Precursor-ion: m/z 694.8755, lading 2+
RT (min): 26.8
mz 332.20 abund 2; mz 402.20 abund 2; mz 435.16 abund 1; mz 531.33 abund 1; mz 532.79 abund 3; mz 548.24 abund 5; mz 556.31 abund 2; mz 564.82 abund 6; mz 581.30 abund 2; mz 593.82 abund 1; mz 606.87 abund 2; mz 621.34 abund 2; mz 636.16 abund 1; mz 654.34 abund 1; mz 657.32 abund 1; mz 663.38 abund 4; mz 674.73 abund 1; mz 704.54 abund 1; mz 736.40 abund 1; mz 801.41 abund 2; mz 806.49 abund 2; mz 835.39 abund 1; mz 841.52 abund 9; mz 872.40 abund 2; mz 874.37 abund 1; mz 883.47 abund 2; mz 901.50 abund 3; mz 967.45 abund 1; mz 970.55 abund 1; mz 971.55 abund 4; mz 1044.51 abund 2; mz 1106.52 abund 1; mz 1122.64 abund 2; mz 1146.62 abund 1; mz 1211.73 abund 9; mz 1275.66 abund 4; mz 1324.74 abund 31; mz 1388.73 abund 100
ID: LM[+15.9949]SAEHLFVLGR (90%)
Mods: oxidation on M2
Chemical formula: C62H101N17O17S
Matched intensity: 58%
Backbone bonds with an ion: 5 of 11
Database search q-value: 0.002
Neutral mass: 1387.736 Da
Interpreted peaks: b5 (548.24) | y10 2+ (564.82) | y7 (841.52) | y8 (970.55) | b9 (1044.51) | y11 (1275.66) | precursor (1388.73)

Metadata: The analysed material came from Phytophthora nicotianae. Experimental condition: material: zoospore flagella membrane fraction; time: zoospore stage; medium: V8 liquid medium, then 2% water agar for 7 days, zoospores released in water; extract: membrane-enriched (Mem-PER), SDS-PAGE gel band in-gel tryptic digest. Digestion enzyme: trypsin. The instrument in this experiment was timsTOF Pro.